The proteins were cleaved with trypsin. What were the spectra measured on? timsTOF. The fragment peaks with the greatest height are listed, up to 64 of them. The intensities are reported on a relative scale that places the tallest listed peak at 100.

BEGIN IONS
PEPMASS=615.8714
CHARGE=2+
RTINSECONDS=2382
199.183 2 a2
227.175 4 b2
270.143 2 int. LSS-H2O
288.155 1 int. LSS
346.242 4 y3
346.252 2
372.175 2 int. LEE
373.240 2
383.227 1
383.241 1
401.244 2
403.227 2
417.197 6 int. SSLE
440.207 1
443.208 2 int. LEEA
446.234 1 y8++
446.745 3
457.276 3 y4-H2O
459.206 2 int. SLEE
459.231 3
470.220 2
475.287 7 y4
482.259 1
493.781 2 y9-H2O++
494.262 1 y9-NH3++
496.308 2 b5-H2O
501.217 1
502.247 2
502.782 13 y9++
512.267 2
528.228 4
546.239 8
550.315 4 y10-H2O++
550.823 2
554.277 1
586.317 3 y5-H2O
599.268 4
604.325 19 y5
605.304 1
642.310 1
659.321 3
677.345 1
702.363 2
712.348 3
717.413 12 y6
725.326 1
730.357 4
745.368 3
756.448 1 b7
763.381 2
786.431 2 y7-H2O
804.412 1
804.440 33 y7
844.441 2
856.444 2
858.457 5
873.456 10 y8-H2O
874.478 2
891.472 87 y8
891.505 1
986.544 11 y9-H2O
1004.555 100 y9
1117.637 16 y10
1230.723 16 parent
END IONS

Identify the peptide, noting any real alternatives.
LLLSSLEEAKK (prob. 0.99)

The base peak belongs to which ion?
At m/z 1004.555 the ion is y9, which denotes the last 9 residues (LSSLEEAKK), charge 1+.